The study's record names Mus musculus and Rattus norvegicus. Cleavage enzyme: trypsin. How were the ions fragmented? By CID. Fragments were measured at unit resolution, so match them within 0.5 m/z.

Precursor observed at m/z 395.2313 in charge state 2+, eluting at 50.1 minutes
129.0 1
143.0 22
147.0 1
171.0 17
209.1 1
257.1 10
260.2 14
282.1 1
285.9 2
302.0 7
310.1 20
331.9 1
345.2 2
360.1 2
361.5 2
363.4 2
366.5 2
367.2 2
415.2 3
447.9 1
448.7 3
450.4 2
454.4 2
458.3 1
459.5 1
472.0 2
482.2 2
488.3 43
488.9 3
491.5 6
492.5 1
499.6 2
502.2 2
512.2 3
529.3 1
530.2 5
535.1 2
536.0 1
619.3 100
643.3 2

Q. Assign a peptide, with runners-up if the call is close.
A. GLMLDLK
ID confidence: 99%

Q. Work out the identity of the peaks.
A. a2 (143.0), b2 (171.0), y2 (260.2), b3 (302.0), y5(2+) (310.1), b4 (415.2), y4 (488.3), b5-18 (512.2), b5 (530.2), y5 (619.3), b6 (643.3)

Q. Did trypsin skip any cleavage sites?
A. None present.

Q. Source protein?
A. Neurexin-3 (Nrxn3, Q6P9K9, Mus musculus), residues 174 to 180; the same sequence is also encoded elsewhere (other genes: 1).

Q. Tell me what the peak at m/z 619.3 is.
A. m/z 619.3 is labelled y5, which refers to the last 5 residues (MLDLK), charge 1+.

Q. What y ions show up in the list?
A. y2, y4 and y5.